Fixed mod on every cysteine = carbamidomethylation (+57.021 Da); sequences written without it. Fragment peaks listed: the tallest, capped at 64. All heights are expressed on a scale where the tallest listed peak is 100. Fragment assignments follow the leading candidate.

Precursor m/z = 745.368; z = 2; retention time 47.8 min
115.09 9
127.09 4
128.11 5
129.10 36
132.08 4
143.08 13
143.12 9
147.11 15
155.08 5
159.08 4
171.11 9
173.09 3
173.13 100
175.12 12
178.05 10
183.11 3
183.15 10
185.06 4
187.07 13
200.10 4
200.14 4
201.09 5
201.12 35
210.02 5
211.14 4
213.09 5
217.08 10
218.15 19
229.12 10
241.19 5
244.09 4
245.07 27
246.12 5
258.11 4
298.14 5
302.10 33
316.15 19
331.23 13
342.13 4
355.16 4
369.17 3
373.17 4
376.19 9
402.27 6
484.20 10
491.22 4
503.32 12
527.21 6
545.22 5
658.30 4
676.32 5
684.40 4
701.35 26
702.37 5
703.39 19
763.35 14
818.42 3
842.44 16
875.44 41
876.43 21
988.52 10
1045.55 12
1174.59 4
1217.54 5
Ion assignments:
173.13 a2
875.44 y9
129.10 y1-H2O
201.12 b2
302.10 internal DEG
245.07 internal DE
316.15 b3
218.15 y2
703.39 y7
147.11 y1
187.07 internal EG
331.23 y3
1045.55 y11
503.32 y5
484.20 b5-H2O
229.12 internal LD
217.08 internal DE-CO
988.52 y10
143.12 internal GL-CO
171.11 internal GL
402.27 y4
201.09 internal AE
298.14 b3-H2O
155.08 internal TA-H2O
1174.59 y12
200.14 y2-H2O
244.09 internal GDA
373.17 internal AETA
159.08 internal EG-CO
818.42 y8
183.11 b2-H2O
173.09 internal TA
Call: SLDEGLGDAETAIAK
Confidence: confident
Mods: none
Elemental formula: C62H104N16O26
Cleavages seen: 12 of 14
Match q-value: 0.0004
Source protein: Maltose-binding protein (malE, Q7AKP1)
Position in protein: 402-416
Observed mass: 1488.721 Da

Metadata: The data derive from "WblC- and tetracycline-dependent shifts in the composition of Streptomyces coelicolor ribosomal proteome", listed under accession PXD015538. Sample species: Streptomyces coelicolor A3(2). Sample details: strain: A3(2); material: 70S ribosome fraction; genotype: wblC deletion mutant; treatment: tetracycline; dose: 0.25 µg/ml; time: 2 h. Proteins were digested with trypsin. Which instrument and fragmentation? Q Exactive and HCD.